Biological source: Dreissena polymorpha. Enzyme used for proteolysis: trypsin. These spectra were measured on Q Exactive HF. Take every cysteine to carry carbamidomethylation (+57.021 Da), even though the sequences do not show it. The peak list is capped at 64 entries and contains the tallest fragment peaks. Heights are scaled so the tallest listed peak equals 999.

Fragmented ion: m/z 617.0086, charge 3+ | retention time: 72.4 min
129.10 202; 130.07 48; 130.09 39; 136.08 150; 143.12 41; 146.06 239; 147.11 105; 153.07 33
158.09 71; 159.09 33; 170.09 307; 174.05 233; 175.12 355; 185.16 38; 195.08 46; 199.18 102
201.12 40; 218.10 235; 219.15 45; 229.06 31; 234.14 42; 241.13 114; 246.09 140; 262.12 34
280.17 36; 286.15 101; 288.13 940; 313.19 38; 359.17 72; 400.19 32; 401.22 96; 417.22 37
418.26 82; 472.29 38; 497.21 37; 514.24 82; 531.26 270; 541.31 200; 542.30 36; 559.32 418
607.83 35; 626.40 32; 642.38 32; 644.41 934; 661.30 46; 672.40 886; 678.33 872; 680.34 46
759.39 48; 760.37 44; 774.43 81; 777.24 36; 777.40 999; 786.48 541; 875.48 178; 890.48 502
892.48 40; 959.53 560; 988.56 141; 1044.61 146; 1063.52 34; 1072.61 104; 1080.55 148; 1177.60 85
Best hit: RTITSIPW(kyn)IVFNNQR
Confidence in the match: good
Modifications: oxidation to kynurenine on W8; Mass error: +1.8 ppm; Matched intensity: 70%; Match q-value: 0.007; Protein match: Uncharacterized protein (DPMN_037633, A0A9D4MFQ2); Protein positions: 77-91; Stretches of unproven order: R1-T4, N13-Q14
Identified fragments: y1 at 175.12, y3 at 417.22, y4 at 531.26, y5 at 678.33, y6 at 777.40, y7 at 890.48, y8 at 1080.55, y9 at 1177.60, b4 at 472.29, b5 at 559.32, b5++ at 280.17, b6 at 672.40, b8 at 959.53, b9 at 1072.61, y1-NH3 at 158.09, y2-NH3 at 286.15, y3-NH3 at 400.19, y4-NH3 at 514.24, y5-NH3 at 661.30, y6-NH3 at 760.37, y8-NH3 at 1063.52, b2-NH3 at 241.13, b5-H2O at 541.31, b5-NH3 at 542.30, a6 at 644.41, a9 at 1044.61, int(SI) at 201.12, int(FN) at 262.12, int(PW(kyn)) at 288.13, int(IPW(kyn)) at 401.22, immonium W at 159.09